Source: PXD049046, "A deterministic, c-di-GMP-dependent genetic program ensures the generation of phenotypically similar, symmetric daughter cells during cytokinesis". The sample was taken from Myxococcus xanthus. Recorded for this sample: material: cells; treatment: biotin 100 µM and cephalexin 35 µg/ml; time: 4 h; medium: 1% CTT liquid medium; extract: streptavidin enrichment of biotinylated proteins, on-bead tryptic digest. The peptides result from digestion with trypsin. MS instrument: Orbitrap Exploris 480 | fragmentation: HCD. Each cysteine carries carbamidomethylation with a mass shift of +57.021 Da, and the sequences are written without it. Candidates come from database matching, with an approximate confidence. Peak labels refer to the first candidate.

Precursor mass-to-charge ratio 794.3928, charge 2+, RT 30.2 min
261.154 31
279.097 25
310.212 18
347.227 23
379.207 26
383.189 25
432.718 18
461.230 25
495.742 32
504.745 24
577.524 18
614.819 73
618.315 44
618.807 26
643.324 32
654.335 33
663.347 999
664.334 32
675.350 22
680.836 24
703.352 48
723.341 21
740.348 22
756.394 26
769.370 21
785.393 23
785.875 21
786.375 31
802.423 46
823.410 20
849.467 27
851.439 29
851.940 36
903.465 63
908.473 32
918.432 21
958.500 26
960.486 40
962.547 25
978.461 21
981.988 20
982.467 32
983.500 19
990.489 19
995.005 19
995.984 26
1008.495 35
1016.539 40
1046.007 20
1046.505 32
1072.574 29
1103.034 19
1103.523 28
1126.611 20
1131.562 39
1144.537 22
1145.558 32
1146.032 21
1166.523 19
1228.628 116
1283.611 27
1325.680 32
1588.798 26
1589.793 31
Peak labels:
663.347: y12 2+
1228.628: y11
614.819: y11 2+
903.465: y8
703.352: y6
802.423: y7
1016.539: y9
1131.562: y10
654.335: y12-H2O 2+
1325.680: y12
786.375: b7
785.393: p-H2O 2+
785.875: p-NH3 2+
Sequence: FDPPDLTVGEWGVR
Estimated confidence: almost certain, 99%
Modified residues: none; Elemental formula: C73H106N18O22; Precursor mass error: -1.2 ppm; Intensity explained: 54%; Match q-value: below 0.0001; Measured neutral mass: 1586.771 Da